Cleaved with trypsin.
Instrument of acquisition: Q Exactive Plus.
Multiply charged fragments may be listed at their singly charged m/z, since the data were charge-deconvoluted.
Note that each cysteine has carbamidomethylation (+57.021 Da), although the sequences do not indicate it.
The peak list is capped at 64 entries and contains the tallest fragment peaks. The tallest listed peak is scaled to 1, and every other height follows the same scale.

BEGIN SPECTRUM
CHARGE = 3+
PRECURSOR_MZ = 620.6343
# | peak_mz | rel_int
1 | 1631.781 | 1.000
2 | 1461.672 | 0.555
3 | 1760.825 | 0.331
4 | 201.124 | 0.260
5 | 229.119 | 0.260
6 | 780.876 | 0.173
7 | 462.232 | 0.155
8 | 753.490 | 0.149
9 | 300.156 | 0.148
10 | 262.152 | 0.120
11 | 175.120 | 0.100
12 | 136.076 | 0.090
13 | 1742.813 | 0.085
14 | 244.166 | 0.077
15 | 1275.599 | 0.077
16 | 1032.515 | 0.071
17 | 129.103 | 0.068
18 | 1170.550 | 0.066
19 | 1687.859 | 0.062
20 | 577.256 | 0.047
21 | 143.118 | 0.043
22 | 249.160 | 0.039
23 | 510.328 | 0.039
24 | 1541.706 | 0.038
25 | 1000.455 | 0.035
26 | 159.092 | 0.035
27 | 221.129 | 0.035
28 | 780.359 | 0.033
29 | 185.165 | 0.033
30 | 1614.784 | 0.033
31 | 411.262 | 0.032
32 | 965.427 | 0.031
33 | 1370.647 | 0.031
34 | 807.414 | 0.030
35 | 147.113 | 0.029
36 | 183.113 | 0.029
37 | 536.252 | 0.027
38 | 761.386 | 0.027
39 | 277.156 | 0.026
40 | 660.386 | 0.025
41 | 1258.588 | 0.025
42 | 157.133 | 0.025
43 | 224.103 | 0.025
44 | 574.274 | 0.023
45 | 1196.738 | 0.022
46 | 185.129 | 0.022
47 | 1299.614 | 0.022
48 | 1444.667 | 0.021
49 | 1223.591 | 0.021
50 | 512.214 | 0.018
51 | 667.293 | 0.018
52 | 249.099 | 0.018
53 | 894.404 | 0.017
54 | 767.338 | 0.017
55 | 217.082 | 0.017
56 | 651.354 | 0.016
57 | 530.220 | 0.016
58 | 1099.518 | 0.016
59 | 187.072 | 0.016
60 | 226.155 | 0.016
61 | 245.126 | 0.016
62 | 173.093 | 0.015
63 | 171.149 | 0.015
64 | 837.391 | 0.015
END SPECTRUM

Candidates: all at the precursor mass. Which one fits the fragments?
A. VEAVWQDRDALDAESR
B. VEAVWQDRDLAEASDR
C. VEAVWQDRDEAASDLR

Answer: A (VEAVWQDRDALDAESR). The matched b and y ions number 16 for A, 13 for B and 14 for C.

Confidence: 0.99
Matched peaks:
- 157.133: AL-28 internal
- 159.092: imm(W)
- 175.120: y1
- 185.129: AL internal
- 187.072: DA internal
- 201.124: a2
- 217.082: ES internal
- 229.119: b2
- 245.126: y2-17
- 262.152: y2
- 300.156: b3
- 462.232: y4
- 574.274: y10(2+)
- 577.256: y5
- 761.386: y7
- 780.876: y13(2+)
- 1032.515: y9
- 1099.518: b9
- 1170.550: b10
- 1275.599: y11
- 1461.672: y12
- 1631.781: y14
- 1742.813: y15-18
- 1760.825: y15